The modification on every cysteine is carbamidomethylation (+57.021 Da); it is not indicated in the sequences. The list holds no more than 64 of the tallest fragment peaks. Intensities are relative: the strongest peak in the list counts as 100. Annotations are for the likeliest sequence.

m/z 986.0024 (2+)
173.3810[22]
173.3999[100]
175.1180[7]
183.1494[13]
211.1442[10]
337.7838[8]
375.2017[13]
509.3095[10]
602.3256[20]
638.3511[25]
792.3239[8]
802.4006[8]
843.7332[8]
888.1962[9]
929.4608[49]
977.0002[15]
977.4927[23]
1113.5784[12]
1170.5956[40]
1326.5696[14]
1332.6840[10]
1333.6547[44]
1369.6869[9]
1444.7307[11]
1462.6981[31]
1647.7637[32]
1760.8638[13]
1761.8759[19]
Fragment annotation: y(1) 175.12; a(2) 183.15; b(2) 211.14; y(3) 375.20; b(5) 509.31; y(5) 602.33; b(6) 638.35; y(16)(2+) 929.46; parent-18(2+) 977.00; parent-17(2+) 977.49; y(9) 1113.58; y(10) 1170.60; y(11) 1333.65; b(12) 1369.69; y(12) 1462.70; y(14) 1647.76; y(15) 1760.86; y(15) M+1 1761.88
Assignment: LPLGQEYGQ(+0.98)PWVNLAER
How sure: 90%
Formula: C90H135N23O27
Theoretical neutral mass: 1969.9898 Da
Mass error: +0.2 ppm
Backbone bonds with an ion: 10 of 16
Taxon: Ferrimicrobium acidiphilum
Precursor neutral mass: 1969.990 Da

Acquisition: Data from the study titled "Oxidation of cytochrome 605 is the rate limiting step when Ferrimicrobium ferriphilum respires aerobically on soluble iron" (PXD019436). The sample material stems from Ferrimicrobium acidiphilum DSM 19497. Experimental condition: run type: fraction series; strain: DSM 19497; material: cells; fraction: basic reverse phase fraction 11. The digestion used trypsin. How were the spectra acquired? On Orbitrap Fusion, using HCD.